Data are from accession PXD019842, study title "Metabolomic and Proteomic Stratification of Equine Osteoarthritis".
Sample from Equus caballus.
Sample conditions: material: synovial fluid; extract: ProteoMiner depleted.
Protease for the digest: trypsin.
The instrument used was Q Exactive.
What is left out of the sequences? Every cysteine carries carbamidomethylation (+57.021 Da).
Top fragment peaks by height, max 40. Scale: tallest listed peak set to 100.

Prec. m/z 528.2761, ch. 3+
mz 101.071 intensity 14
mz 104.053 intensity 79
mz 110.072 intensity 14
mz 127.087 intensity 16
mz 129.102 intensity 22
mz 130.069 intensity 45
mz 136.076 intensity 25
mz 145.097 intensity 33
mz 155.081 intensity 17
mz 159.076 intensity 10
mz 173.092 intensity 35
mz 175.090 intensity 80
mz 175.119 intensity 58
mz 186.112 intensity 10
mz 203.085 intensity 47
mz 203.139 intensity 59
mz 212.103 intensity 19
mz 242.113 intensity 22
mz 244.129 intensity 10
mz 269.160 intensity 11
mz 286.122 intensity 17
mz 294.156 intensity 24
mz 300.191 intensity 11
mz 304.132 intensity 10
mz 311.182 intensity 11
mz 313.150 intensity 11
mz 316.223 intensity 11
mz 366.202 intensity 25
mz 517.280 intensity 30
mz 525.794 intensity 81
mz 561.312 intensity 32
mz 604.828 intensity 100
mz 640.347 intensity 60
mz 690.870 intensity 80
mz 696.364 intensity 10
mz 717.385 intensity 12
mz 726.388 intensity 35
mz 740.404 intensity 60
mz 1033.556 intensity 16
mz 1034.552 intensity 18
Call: MATASAPGRPGPNSLR [99%]
PTMs: none | Elemental formula: C65H111N23O21S | Theoretical neutral mass: 1581.8046 Da | Precursor mass error: +1.2 ppm | Share of listed intensity explained: 76% | Bonds covered: 8 of 15 | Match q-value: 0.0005 | Source protein: Fibulin-7 (FBLN7, F6WD07) | Location: 385-400 | Protein's organism: Equus caballus | Stretches of unproven order: P7-R9, P10-L15
Assigned peaks: M immonium at 104.053, int(PG-CO) at 127.087, int(AT-CO) at 145.097, int(PG) at 155.081, int(AS) at 159.076, int(AT) at 173.092, a2 at 175.090, y1 at 175.119, b2 at 203.085, int(PN) at 212.103, int(ATA) at 244.129, b3-H2O at 286.122, b3 at 304.132, int(PGR) at 311.182, int(SAPG) at 313.150, y10-NH3^2 at 517.280, y10^2 at 525.794, y11^2 at 561.312, y12^2 at 604.828, y13^2 at 640.347, y14^2 at 690.870, y15-H2O^2 at 717.385, y15^2 at 726.388, y7 at 740.404, y10-NH3 at 1033.556, y10-NH3 iso1 at 1034.552